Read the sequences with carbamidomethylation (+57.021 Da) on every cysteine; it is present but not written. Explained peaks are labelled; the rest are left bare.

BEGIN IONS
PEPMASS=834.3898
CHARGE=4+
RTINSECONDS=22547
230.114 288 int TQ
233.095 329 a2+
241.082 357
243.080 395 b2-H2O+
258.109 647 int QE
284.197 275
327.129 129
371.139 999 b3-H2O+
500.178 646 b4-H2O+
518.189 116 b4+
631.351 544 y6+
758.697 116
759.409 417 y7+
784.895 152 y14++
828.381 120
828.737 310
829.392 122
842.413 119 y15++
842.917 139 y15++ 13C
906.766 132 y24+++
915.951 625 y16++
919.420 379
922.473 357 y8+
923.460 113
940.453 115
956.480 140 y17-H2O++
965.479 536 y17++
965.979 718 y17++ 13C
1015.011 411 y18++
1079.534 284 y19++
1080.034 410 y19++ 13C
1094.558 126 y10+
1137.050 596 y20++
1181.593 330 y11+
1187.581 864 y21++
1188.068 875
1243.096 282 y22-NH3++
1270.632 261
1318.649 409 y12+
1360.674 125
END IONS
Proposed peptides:
  EMQEVDTQTDEVVFDHLHSTAYQGTNLAR (confidence 99%)
Mass error: +2.8 ppm
From protein: Mitochondrial-processing peptidase subunit beta (TRIADDRAFT_63547, B3RIC4)
Measured neutral mass: 3333.530 Da

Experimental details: Organism of origin: Trichoplax sp. H2. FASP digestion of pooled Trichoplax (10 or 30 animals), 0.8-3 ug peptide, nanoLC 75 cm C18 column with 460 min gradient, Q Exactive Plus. The sample: material: whole animals. Enzyme used for proteolysis: trypsin. Dissociation method: HCD.